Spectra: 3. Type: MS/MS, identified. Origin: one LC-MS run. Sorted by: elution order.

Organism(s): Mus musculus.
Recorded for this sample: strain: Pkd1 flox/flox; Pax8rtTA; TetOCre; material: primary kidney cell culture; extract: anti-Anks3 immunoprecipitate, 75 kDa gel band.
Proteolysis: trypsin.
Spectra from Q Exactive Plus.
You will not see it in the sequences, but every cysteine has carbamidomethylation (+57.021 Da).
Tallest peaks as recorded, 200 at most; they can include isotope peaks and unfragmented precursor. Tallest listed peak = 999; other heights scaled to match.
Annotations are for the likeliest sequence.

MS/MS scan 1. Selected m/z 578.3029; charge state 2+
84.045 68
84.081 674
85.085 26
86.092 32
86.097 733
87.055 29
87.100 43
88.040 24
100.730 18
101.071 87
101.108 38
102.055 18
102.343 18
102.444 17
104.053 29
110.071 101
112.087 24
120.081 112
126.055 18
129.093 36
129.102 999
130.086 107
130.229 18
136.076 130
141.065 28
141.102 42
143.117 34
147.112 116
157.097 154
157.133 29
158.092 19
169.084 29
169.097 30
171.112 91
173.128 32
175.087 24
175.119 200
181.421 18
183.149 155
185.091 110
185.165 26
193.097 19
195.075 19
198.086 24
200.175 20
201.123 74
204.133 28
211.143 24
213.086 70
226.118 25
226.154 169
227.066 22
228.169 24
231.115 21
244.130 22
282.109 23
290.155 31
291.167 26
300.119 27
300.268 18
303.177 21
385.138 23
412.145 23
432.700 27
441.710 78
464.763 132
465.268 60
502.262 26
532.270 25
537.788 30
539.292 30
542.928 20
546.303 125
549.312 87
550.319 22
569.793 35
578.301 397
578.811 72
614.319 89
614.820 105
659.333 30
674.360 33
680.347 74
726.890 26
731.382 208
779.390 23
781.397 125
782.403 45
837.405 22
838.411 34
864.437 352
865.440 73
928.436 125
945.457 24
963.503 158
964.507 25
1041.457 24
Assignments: 84.05 (imm(Q-NH3)); 84.08 (imm(K-NH3)); 85.09 (imm(K-NH3) isotope); 101.07 (imm(Q)); 101.11 (a1); 104.05 (imm(M)); 112.09 (imm(R-NH3)); 120.08 (imm(F)); 158.09 (y1-NH3); 175.12 (y1); 200.18 (a2); 211.14 (b2-NH3); 228.17 (b2); 303.18 (y2); 546.30 (precursor-CH4SO^2+); 549.31 (y4); 550.32 (y4 isotope); 569.79 (precursor-NH3^2+); 578.30 (precursor^2+); 680.35 (y5); 781.40 (y6); 782.40 (y6 isotope); 864.44 (y7-CH4SO); 865.44 (y7-CH4SO isotope); 928.44 (y7); 963.50 (y8-CH4SO); 964.51 (y8-CH4SO isotope)
Candidate: KVM(ox)TMFVQR (very likely)
Chemical formula: C50H86N14O13S2
Precursor error: -2.4 ppm
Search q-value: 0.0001
Residues whose order the peaks leave open: K1-V2, F6-V7

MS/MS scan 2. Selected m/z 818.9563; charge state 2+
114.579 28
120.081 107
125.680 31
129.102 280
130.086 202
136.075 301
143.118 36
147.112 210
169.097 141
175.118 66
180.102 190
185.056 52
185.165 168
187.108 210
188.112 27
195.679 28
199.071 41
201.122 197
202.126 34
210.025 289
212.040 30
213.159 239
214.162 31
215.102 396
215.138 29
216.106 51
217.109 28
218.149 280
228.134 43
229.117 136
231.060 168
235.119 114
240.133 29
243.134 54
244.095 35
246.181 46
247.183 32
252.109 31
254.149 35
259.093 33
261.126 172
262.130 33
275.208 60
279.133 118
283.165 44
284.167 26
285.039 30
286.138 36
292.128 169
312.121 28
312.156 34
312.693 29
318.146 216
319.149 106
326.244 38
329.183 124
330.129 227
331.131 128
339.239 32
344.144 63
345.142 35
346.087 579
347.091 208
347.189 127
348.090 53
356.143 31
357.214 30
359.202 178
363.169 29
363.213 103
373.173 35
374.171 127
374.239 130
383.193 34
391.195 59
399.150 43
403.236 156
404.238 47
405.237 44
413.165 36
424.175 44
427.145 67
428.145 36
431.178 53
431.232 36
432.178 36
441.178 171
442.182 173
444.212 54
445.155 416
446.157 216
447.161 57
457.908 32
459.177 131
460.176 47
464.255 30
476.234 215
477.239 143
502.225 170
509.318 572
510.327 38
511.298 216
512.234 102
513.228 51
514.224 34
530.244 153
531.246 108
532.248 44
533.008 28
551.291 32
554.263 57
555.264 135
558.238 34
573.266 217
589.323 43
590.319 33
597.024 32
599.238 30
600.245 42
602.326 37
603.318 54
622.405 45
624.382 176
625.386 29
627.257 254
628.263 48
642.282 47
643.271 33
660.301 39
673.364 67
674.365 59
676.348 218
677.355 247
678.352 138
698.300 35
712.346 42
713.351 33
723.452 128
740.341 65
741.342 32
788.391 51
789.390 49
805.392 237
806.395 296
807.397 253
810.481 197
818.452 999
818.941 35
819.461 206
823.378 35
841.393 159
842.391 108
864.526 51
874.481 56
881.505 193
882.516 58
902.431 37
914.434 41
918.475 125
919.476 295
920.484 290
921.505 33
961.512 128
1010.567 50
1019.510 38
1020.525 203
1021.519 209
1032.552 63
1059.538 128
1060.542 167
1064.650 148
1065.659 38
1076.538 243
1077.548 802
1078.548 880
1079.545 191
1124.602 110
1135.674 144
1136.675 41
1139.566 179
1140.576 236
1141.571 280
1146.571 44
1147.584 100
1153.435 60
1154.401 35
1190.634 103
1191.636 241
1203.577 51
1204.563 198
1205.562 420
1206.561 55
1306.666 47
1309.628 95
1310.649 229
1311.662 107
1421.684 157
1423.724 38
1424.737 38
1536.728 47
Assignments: 129.10 (y1-H2O); 130.09 (y1-NH3); 136.08 (imm(Y)); 147.11 (y1); 275.21 (y2); 374.17 (b3); 502.23 (b4); 509.32 (y4); 510.33 (y4 isotope); 573.27 (b5); 622.41 (y5); 642.28 (b6-H2O); 643.27 (b6-NH3); 660.30 (b6); 864.53 (y7); 902.43 (b8); 1064.65 (y9); 1065.66 (y9 isotope); 1135.67 (y10); 1136.68 (y10 isotope)
Candidate: (pyro)-QVYQASLELIPHKK (very likely)
Chemical formula: C76H121N19O21
Precursor error: -0.2 ppm
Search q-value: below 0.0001
Residues whose order the peaks leave open: Q1-Y3, P11-H12
Probably co-isolated: VDDDLGTIESLEEAK (2+), giving 215.10 (b2); 218.15 (y2); 330.13 (b3); 347.19 (y3); 445.16 (b4); 476.23 (y4); 558.24 (b5); 676.35 (y6); 805.39 (y7); 918.48 (y8); 1076.54 (y10)

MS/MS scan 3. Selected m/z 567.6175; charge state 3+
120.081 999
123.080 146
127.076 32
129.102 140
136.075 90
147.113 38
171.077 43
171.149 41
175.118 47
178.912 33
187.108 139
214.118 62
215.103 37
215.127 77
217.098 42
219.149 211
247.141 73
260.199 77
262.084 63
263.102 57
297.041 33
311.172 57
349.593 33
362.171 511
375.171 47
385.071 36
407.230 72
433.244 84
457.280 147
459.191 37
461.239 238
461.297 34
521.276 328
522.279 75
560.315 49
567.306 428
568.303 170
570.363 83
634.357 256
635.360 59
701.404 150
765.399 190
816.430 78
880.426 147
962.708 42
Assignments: 120.08 (imm(F)); 129.10 (y1-H2O); 147.11 (y1); 187.11 (int. DV-CO); 214.12 (int. VN); 215.10 (int. DV); 219.15 (a2); 247.14 (b2); 260.20 (y2); 262.08 (int. NM(ox)); 263.10 (int. FD); 362.17 (b3); 375.17 (int. INM(ox)); 407.23 (y3); 433.24 (a4); 457.28 (y4-CH4SO); 461.24 (b4); 521.28 (y4); 522.28 (y4 isotope); 560.32 (b5); 570.36 (y5-CH4SO); 634.36 (y5); 635.36 (y5 isotope); 701.40 (y6-CH4SO); 765.40 (y6); 816.43 (y7-CH4SO); 880.43 (y7)
Candidate: VFDVVNFDMINM(ox)LK (near certain)
Chemical formula: C77H121N17O22S2
Precursor error: -0.4 ppm
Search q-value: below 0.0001
Residues whose order the peaks leave open: V1-F2, N6-F7